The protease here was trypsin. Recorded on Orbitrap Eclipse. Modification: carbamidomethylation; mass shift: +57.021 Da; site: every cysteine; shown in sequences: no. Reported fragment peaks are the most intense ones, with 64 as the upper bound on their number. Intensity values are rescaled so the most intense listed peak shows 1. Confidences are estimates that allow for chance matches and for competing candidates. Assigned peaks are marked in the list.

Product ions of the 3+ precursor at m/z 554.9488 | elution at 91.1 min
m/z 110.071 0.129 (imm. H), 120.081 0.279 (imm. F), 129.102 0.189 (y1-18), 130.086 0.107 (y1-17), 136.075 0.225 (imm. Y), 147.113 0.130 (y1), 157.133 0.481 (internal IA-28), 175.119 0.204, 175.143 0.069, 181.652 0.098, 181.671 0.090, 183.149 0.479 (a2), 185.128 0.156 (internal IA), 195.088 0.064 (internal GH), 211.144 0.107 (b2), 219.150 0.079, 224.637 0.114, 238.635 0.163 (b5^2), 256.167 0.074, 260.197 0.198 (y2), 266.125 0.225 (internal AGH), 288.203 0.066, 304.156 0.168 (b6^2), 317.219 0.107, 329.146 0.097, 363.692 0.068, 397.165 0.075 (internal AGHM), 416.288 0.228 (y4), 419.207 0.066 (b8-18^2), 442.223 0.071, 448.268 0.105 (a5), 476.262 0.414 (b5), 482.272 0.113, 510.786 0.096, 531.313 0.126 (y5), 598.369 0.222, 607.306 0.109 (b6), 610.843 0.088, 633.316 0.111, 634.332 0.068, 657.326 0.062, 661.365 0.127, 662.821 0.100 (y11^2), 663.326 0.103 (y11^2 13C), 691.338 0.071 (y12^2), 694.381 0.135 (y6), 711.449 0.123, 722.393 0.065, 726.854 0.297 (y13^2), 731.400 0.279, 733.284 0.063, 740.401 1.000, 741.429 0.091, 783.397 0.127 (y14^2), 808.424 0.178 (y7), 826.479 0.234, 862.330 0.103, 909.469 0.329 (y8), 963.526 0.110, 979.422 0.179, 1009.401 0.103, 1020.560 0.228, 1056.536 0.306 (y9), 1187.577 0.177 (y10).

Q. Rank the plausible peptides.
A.
  PIAGHMFTNYDGVLK: 99%

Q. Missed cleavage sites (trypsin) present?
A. Missed sites: 0.

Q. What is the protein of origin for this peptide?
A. Fructose-bisphosphate aldolase (fba, P9WQA3), residues 286 to 300.

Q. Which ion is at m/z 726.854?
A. m/z 726.854 is assigned as y13^2, that is, the last 13 residues (AGHMFTNYDGVLK), charge 2+.

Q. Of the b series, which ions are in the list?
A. b2, b5 and b6.